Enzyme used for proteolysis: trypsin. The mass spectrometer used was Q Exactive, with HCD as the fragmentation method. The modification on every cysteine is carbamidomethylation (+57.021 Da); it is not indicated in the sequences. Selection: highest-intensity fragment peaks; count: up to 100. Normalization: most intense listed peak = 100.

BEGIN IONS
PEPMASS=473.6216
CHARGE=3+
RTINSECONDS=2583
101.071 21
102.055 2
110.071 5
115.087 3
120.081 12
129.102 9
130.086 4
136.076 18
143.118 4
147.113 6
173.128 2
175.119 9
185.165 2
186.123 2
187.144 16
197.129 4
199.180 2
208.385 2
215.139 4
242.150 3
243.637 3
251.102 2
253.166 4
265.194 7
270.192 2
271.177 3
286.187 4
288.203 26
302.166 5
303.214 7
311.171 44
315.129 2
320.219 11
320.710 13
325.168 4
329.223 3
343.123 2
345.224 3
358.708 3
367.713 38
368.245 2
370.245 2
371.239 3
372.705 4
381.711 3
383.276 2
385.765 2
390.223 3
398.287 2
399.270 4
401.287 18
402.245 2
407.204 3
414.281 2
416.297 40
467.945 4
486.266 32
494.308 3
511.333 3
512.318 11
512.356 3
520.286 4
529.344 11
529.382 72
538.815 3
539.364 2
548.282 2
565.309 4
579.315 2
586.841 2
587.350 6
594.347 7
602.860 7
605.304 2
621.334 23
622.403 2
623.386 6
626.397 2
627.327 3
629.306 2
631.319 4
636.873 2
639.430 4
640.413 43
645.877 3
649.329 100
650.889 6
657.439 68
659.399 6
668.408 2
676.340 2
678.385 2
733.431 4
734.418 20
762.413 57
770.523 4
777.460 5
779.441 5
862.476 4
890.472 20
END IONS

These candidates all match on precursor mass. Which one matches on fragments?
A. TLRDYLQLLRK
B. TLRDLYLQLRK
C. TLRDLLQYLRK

A
Ion matches (b and y): 22 for A, 15 for B and 11 for C.

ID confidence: 99%
Labelled peaks: 101.07 immonium Q | 129.10 y1-H2O | 130.09 y1-NH3 | 136.08 immonium Y | 147.11 y1 | 186.12 b3(2+) | 187.14 a2 | 197.13 b2-H2O | 215.14 b2 | 242.15 internal LQ | 243.64 b4(2+) | 265.19 y4(2+) | 270.19 internal LR | 286.19 y2-NH3 | 303.21 y2 | 320.71 y5-NH3(2+) | 325.17 b5(2+) | 329.22 y5(2+) | 371.24 b3 | 372.71 b6-H2O(2+) | 381.71 b6(2+) | 383.28 internal LLR | 385.77 y6(2+) | 398.29 y3-H2O | 399.27 y3-NH3 | 402.25 y9(3+) | 416.30 y3 | 467.95 p-NH3(3+) | 486.27 b4 | 511.33 internal QLLR | 512.36 y4-NH3 | 529.38 y4 | 548.28 internal LRDY | 594.35 y9-NH3(2+) | 602.86 y9(2+) | 621.33 a5 | 631.32 b5-H2O | 636.87 b10(2+) | 640.41 y5-NH3 | 649.33 b5 | 650.89 y10-NH3(2+) | 657.44 y5 | 659.40 y10(2+) | 734.42 a6 | 762.41 b6 | 770.52 y6 | 862.48 a7 | 890.47 b7